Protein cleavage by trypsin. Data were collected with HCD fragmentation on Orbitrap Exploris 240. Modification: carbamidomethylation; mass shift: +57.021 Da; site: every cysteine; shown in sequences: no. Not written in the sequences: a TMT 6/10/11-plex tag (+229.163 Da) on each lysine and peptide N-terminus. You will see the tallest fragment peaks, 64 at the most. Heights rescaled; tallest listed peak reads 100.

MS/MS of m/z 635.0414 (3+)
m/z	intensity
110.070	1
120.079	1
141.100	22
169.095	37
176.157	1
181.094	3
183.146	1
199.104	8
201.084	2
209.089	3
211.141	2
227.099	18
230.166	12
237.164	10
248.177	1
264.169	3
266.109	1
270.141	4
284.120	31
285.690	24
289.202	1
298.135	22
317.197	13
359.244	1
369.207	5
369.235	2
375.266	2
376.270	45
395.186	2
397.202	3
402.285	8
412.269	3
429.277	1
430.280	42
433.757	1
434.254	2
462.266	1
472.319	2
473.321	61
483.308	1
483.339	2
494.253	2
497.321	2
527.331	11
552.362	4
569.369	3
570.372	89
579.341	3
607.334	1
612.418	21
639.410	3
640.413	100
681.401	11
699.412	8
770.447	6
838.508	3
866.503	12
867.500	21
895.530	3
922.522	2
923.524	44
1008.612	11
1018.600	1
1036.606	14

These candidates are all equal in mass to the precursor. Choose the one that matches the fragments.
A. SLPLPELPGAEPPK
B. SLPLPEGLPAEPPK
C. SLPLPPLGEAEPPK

Answer: B, SLPLPEGLPAEPPK. How many b and y ions match? 12 for A, 16 for B and 11 for C.

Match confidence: very strong
Fragment annotation: {"int. PA-28": 141.100, "int. PA": 169.095, "int. LP-28": 183.146, "int. PE-28": 199.104, "int. AE": 201.084, "int. PE-18": 209.089, "int. LP": 211.141, "int. PE": 227.099, "intact tag": 230.166, "y2^2": 237.164, "int. PEG-18": 266.109, "int. PEG": 284.120, "y3^2": 285.690, "a1": 289.202, "int. PAE": 298.135, "b1": 317.197, "y1-17": 359.244, "y1": 376.270, "int. PAEP": 395.186, "int. LPEG": 397.202, "a2": 402.285, "b2-18": 412.269, "b2": 430.280, "y6^2": 434.254, "y2": 473.321, "int. PLPEG": 494.253, "b3": 527.331, "y3-18": 552.362, "y3": 570.372, "int. PLPEGL": 607.334, "a4": 612.418, "b4": 640.413, "y4-18": 681.401, "y4": 699.412, "y5": 770.447, "a6": 838.508, "b6": 866.503, "y6": 867.500, "a7": 895.530, "b7": 923.524, "a8": 1008.612, "b8-18": 1018.600, "b8": 1036.606}